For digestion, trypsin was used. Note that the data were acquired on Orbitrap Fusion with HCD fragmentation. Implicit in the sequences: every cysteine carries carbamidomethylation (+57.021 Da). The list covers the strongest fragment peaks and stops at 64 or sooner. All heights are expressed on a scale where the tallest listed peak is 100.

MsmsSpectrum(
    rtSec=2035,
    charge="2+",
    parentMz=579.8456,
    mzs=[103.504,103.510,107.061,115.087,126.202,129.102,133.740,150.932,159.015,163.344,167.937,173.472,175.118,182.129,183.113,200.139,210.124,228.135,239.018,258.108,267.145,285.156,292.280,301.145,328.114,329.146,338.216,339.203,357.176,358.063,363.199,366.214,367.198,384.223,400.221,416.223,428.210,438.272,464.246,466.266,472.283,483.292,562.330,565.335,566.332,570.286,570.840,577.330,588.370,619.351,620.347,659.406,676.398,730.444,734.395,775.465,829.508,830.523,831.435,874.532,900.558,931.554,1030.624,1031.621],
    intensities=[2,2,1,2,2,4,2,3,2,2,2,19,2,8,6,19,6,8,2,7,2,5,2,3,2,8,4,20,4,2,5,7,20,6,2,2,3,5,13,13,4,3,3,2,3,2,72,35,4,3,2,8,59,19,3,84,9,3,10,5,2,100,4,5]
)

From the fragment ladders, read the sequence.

The precursor has m/z 579.8456 and charge 2+, which gives a neutral mass of 1157.677 Da.

In the y series, reading runs from the C-terminus and begins at water plus a proton (19.018):
y1 175.118: +156.100 = R
y3 363.199: +188.081 = a gap that may be G + M, or S + T (this step gives no order)
y4 464.246: +101.047 = T
y5 577.330: +113.084 = L/I
y6 676.398: +99.068 = V
y7 775.465: +99.067 = V
y8 874.532: +99.067 = V
y9 931.554: +57.022 = G
y10 1030.624: +99.070 = V
Between the last y ion and the whole peptide (MH+): 128.06 = Q

b series | from N-terminus | start H+ (1.007):
b2 228.135: +227.128 = a gap that may be A + R, or L/I + N, or Q + V (this step gives no order)
b3 285.156: +57.021 = G
b4 384.223: +99.067 = V
b5 483.292: +99.069 = V

Together the steps give QVGVVVLT<gap 188.081>R, with each open stretch written as its mass. Each L may be isoleucine.

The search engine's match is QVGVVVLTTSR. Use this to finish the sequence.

TS accounts for the 188.081 gap (calc. 188.080).
The peptide's calculated mass is 1157.677 Da.

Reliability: confident
Peak annotations: y1 = 175.118, a2 = 200.139, b2-H2O = 210.124, b2 = 228.135, b3-H2O = 267.145, b3 = 285.156, y3 = 363.199, b4-H2O = 366.214, b4-NH3 = 367.198, b4 = 384.223, y4 = 464.246, b5-NH3 = 466.266, b5 = 483.292, b6-NH3 = 565.335, precursor-H2O 2+ = 570.840, y5 = 577.330, y6 = 676.398, y7 = 775.465, y8 = 874.532, y9 = 931.554, y10 = 1030.624, y10 iso1 = 1031.621